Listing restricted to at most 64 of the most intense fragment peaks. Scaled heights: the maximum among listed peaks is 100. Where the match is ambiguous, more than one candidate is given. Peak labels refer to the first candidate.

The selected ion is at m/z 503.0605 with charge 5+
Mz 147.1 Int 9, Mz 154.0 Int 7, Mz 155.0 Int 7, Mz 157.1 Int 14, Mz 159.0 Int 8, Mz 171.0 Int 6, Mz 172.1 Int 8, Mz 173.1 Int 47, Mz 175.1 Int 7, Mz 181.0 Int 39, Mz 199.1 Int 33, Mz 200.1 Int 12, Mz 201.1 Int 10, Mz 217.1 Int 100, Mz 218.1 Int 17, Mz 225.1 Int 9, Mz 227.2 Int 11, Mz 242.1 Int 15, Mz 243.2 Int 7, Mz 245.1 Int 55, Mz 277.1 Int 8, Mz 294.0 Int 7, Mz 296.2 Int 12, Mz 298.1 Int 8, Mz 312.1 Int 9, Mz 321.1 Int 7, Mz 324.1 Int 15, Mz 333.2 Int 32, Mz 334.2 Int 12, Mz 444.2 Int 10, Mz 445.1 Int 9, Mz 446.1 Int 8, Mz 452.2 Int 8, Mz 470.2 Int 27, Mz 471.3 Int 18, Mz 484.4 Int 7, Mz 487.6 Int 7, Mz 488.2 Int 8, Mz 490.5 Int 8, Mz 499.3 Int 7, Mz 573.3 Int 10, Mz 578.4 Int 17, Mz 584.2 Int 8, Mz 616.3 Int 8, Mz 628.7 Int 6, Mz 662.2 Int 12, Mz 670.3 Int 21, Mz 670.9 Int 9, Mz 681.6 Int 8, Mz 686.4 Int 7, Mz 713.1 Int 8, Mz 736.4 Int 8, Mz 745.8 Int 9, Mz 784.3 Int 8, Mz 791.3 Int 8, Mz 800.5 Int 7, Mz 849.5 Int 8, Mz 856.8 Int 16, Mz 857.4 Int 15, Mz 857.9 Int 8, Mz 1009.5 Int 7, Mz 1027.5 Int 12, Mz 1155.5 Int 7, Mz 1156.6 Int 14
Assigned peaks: 147.1 = y1+; 159.0 = immonium W; 217.1 = a2+; 245.1 = b2+; 333.2 = y2+; 452.2 = y3-H2O+; 470.2 = y3+; 578.4 = y9++ or b10-NH3++; 670.3 = y5+; 686.4 = b6+; 784.3 = y6+; 856.8 = y14++; 1009.5 = y8-H2O+; 1027.5 = y8+
Rank 1: DEILKSLDEEAIKENNSIHWK [0.99]
Modifications: none
Molecular formula: C110H175N29O38
Precursor mass error: +0.3 ppm
Share of listed intensity explained: 37%
Cleavages seen: 9 of 20
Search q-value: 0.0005
Order not shown by the fragments: D1-E2, I3-S6, D8-K13, E14-N15, S17-I18

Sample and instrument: Organism of origin: Mus musculus. Digest: trypsin. The fragment scans are low resolution (about ±0.5 m/z).